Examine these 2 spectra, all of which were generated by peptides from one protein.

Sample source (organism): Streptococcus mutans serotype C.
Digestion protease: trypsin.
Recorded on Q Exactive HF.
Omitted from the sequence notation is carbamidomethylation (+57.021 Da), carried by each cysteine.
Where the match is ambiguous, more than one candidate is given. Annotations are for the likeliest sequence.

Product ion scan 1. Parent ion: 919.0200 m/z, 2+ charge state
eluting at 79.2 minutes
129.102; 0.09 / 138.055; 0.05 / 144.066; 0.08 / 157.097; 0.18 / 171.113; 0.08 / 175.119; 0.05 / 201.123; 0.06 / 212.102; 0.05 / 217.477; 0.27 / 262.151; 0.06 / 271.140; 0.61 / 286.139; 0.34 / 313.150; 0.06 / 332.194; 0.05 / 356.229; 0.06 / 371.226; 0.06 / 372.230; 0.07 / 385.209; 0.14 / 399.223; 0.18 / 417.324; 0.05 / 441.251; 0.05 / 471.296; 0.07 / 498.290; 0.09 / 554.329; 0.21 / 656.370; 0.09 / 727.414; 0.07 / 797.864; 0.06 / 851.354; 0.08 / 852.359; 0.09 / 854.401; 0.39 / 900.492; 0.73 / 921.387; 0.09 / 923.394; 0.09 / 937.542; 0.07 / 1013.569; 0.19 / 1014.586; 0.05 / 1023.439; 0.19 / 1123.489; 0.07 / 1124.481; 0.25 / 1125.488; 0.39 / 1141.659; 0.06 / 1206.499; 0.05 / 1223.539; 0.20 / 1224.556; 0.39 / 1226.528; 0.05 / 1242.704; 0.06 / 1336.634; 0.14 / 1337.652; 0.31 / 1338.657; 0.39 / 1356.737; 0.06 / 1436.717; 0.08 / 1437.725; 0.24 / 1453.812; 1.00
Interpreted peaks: [(175.119, "y_1"), (656.370, "y_6"), (900.492, "y_8"), (1013.569, "y_9"), (1141.659, "y_10"), (1242.704, "y_11"), (1356.737, "y_12"), (1453.812, "y_13"), (727.414, "y_13(2+)"), (157.097, "b_2"), (271.140, "b_3"), (937.542, "b_9"), (498.290, "y_9-H2O(2+)"), (129.102, "a_2"), (313.150, "PNT internal"), (385.209, "ALAE internal"), (554.329, "PNTKI internal")]
Candidates:
* GVNIPNTKIPFPALAER, probability 99%

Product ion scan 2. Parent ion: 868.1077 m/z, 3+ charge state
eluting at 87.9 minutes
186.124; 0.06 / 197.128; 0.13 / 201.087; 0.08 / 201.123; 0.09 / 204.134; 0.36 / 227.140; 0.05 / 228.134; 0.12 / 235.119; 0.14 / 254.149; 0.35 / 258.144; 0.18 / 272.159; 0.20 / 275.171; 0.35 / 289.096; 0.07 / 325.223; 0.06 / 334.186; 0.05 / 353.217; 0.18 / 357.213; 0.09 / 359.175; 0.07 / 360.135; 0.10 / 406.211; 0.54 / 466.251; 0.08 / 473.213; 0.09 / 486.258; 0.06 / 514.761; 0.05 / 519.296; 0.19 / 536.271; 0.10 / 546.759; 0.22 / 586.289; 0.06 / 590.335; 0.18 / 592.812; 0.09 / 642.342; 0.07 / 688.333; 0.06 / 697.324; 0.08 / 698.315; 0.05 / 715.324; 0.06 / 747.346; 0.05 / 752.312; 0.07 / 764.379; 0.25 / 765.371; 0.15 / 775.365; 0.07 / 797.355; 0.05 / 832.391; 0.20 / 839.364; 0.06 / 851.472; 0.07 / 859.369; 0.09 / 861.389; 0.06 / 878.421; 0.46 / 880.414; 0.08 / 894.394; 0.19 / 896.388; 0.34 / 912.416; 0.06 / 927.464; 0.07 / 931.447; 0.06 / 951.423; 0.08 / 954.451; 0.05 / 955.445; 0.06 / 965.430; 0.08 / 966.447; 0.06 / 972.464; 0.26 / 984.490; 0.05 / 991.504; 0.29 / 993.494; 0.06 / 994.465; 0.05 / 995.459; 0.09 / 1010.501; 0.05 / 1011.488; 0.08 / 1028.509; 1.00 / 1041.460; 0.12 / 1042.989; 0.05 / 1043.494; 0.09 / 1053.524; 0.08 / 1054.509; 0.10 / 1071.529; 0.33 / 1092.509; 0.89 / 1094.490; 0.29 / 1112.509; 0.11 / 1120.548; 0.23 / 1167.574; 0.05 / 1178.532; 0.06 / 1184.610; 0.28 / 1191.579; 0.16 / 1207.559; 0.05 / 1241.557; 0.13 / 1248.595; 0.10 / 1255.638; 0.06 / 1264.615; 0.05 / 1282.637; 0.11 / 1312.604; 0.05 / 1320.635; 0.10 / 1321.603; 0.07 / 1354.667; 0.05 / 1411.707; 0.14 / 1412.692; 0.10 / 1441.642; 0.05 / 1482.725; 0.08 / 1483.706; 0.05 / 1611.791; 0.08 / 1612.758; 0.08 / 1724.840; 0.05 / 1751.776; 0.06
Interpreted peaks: [(839.364, "y_8"), (896.388, "y_9"), (995.459, "y_10"), (1092.509, "y_11"), (546.759, "y_11(2+)"), (1191.579, "y_12"), (1248.595, "y_13"), (258.144, "b_3"), (357.213, "b_4"), (486.258, "b_5"), (859.369, "b_9"), (972.464, "b_10"), (1071.529, "b_11"), (1184.610, "b_12"), (688.333, "y_7-CH4SO"), (775.365, "y_8-CH4SO"), (832.391, "y_9-CH4SO"), (1028.509, "y_11-CH4SO"), (514.761, "y_11-CH4SO(2+)"), (1255.638, "y_14-CH4SO"), (954.451, "b_10-H2O"), (955.445, "b_10-NH3"), (1053.524, "b_11-H2O"), (1054.509, "b_11-NH3"), (1167.574, "b_12-NH3"), (228.134, "VAG internal"), (254.149, "GVP internal"), (353.217, "GVPV internal")]
Candidates:
* SGLVESGDNIVIVAGVPVGSGGTNTM[Oxidation]R, probability 99%

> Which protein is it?
Pyruvate kinase (pyk, A0AAX1K3G1).

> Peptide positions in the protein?
GVNIPNTKIPFPALAER (185-201), SGLVESGDNIVIVAGVPVGSGGTNTMR (469-495).

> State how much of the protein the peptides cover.
That is 44 of 500 residues, so 9%.